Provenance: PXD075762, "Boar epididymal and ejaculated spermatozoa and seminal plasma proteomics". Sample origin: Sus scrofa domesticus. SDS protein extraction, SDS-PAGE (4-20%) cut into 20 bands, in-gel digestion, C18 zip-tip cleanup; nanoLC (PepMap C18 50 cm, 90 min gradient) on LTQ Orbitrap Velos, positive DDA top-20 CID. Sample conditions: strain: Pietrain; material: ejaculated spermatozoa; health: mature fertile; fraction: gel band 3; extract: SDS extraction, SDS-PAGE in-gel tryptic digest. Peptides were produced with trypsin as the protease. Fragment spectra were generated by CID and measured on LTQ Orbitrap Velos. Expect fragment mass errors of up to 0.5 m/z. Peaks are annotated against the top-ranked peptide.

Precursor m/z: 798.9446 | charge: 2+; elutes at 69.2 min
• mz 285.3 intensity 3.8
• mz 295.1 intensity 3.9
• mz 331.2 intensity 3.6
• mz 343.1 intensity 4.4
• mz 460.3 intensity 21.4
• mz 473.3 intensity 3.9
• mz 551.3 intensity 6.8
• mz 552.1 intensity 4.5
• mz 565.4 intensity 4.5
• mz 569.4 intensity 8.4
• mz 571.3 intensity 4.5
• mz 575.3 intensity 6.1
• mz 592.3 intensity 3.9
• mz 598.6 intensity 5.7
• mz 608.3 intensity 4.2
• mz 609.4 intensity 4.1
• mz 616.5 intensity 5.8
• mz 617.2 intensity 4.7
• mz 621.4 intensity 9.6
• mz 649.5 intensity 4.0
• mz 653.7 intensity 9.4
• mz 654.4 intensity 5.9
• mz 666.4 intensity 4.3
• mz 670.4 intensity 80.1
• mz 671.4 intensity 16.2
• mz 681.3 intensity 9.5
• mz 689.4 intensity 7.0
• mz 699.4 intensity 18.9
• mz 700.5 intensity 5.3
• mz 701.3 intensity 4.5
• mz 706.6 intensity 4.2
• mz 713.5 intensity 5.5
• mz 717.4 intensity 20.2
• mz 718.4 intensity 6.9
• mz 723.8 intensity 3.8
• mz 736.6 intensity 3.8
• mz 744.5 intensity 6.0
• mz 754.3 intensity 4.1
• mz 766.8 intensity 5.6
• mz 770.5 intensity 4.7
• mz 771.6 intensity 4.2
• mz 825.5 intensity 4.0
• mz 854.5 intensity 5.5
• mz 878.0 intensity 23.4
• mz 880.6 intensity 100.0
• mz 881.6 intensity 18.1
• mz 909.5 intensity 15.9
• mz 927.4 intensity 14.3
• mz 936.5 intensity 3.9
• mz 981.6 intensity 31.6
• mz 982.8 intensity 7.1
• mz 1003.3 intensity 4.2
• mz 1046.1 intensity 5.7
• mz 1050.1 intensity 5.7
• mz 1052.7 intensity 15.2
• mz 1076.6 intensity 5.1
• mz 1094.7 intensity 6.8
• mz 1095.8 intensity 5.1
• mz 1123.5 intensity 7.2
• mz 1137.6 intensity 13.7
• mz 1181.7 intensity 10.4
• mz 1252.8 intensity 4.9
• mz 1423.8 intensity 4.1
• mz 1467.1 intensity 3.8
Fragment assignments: 460.3 -> y4; 670.4 -> y6 +PL; 880.6 -> y8 +PI; 981.6 -> y9 +T; 1094.7 -> y10 +L; 1181.7 -> y11 +S; 1252.8 -> y12 +A; 717.4 -> b7; 927.4 -> b9 +PI; 1137.6 -> b11 +PL; 1076.6 -> y10-H2O; 699.4 -> b7-H2O; 909.5 -> b9-H2O; 689.4 -> a7; 671.4 -> y6 isotope; 718.4 -> b7 isotope; 881.6 -> y8 isotope; 982.8 -> y9 isotope; 1095.8 -> y10 isotope
Best hit: MNVASLTPIPLPSTR
Estimated confidence: 0.99
Formula: C70H121N19O21S | Error: +2.6 ppm | Explained intensity: 61% | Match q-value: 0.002 | Precursor neutral mass: 1595.875 Da